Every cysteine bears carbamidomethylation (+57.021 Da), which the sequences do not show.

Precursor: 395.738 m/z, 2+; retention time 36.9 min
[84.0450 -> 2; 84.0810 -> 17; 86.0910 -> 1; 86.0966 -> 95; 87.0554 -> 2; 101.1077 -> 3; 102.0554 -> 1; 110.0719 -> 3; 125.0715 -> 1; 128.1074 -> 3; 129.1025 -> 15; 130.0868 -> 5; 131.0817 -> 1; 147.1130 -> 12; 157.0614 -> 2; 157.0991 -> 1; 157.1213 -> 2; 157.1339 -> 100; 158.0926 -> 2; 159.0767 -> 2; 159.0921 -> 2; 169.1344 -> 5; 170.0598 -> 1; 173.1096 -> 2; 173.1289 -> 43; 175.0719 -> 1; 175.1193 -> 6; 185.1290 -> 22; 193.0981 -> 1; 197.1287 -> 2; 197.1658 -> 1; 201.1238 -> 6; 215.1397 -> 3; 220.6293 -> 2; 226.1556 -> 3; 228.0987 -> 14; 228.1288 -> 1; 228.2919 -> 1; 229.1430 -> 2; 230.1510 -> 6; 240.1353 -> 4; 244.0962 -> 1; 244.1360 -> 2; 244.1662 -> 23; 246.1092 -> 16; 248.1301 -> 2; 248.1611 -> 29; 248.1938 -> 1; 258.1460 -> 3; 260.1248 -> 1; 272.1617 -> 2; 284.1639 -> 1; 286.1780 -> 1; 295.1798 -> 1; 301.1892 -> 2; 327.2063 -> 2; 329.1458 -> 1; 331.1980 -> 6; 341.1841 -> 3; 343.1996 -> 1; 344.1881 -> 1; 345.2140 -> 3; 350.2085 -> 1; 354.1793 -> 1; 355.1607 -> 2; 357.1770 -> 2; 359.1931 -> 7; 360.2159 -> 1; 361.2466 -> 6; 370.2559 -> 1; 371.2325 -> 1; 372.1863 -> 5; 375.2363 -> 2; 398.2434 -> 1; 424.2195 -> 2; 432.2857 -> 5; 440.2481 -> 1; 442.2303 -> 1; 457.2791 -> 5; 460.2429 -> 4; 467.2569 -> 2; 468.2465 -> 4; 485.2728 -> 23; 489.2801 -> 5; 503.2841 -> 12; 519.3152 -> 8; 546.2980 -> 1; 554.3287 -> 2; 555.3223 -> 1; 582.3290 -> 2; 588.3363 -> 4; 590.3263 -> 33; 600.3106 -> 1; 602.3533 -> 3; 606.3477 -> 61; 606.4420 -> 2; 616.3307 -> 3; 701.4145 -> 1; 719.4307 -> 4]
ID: ALSSAITK (confidence 99%)
Modifications: none
Calculated monoisotopic mass: 789.4596 Da
Explained intensity: 72%
Bond coverage: 7 of 7
Source protein: Serpin domain-containing protein (692573, A0A8R2R4K6)
Species: Bombyx mori
Order not shown by the fragments: none
Fragment matches: 84.0810 -> K-17 immonium, 86.0966 -> L/I immonium, 101.1077 -> K immonium, 129.1025 -> y1-18, 130.0868 -> y1-17, 131.0817 -> internal-SA-28, 147.1130 -> y1, 157.0614 -> internal-SS-18, 157.1339 -> a2, 159.0767 -> internal-SA, 173.1289 -> internal-LS-28, 175.0719 -> internal-SS, 185.1290 -> b2, 197.1287 -> internal-IT-18, 201.1238 -> internal-LS, 215.1397 -> internal-IT, 228.0987 -> internal-SSA-18, 230.1510 -> y2-18, 244.1662 -> a3, 246.1092 -> internal-SSA, 248.1611 -> y2, 272.1617 -> b3, 286.1780 -> internal-AIT, 331.1980 -> a4, 341.1841 -> b4-18, 359.1931 -> b4, 360.2159 -> y7^2, 361.2466 -> y3, 432.2857 -> y4, 519.3152 -> y5, 588.3363 -> y6-18, 606.3477 -> y6, 701.4145 -> y7-18, 719.4307 -> y7

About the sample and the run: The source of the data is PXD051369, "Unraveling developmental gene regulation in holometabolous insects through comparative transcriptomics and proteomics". This one is from Bombyx mori. Experimental condition: material: whole animal; time: pupa, day 3 post-pupation; stage: pupa. Digestion of the proteins employed trypsin. How were the spectra acquired? On Orbitrap Exploris 480, using HCD.